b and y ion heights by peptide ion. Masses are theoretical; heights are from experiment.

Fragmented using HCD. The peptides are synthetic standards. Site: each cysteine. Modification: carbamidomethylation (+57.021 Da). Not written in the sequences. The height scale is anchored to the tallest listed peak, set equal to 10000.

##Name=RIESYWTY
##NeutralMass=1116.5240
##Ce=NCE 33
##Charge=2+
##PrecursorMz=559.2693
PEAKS
182.081=10000 <y1>;
270.192=200 <b2>;
283.129=6099 <y2>;
399.235=1200 <b3>;
418.208=300 <b6++>;
468.732=300 <b7++>;
486.267=2000 <b4>;
649.330=9600 <b5>;
835.410=7202 <b6>;
936.457=2800 <b7>

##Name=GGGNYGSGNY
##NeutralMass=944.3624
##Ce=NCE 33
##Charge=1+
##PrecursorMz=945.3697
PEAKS
115.050=1451 <b2>;
172.072=4678 <b3>;
182.081=1129 <y1>;
286.115=8066 <b4>;
296.124=3708 <y2>;
353.146=1613 <y3>;
449.178=10000 <b5>;
497.199=2742 <y5>;
506.199=3386 <b6>;
593.231=2903 <b7>;
650.253=1290 <b8>;
660.262=4355 <y6>;
764.296=1290 <b9>

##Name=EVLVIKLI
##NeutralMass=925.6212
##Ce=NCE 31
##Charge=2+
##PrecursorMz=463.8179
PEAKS
132.102=2100 <y1>;
229.118=4900 <b2>;
245.186=2000 <y2>;
342.202=2200 <b3>;
373.281=10000 <y3>;
486.365=9199 <y4>;
585.433=3899 <y5>;
698.517=2700 <y6>

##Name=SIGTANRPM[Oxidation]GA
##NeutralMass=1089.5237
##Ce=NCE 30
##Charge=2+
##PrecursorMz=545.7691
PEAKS
201.123=2800 <b2>;
258.145=1000 <b3>;
391.165=1000 <y4>;
445.711=900 <y9++>;
661.309=1600 <y6>;
732.346=2800 <y7>;
833.393=700 <y8>;
890.415=10000 <y9>

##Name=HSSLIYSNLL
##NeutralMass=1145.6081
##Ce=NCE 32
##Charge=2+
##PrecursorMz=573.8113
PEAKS
132.102=1600 <y1>;
225.098=1000 <b2>;
245.186=1801 <y2>;
312.130=500 <b3>;
351.184=900 <b6++>;
394.701=300 <b7++>;
425.214=2500 <b4>;
451.722=200 <b8++>;
508.264=900 <b9++>;
538.298=10000 <b5>;
701.362=3899 <b6>;
788.394=1500 <b7>;
902.437=8101 <b8>;
1015.521=1100 <b9>

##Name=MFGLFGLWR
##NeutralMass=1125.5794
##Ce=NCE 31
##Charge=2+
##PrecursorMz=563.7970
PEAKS
175.119=800 <y1>;
279.116=2100 <b2>;
336.138=3601 <b3>;
361.198=400 <y2>;
449.222=300 <b4>;
474.282=300 <y3>;
498.277=300 <y8++>;
531.304=3401 <y4>;
678.372=6099 <y5>;
791.456=1300 <y6>;
848.478=10000 <y7>;
995.546=2900 <y8>

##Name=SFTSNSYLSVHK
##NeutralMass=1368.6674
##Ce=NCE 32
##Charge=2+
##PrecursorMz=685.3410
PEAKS
147.113=2927 <y1>;
235.108=9390 <b2>;
284.172=8779 <y2>;
336.155=2805 <b3>;
383.240=1097 <y3>;
470.272=6709 <y4>;
568.291=1342 <y10++>;
583.356=4023 <y5>;
746.420=4634 <y6>;
833.452=4756 <y7>;
947.495=5977 <y8>;
1034.526=7681 <y9>;
1135.574=10000 <y10>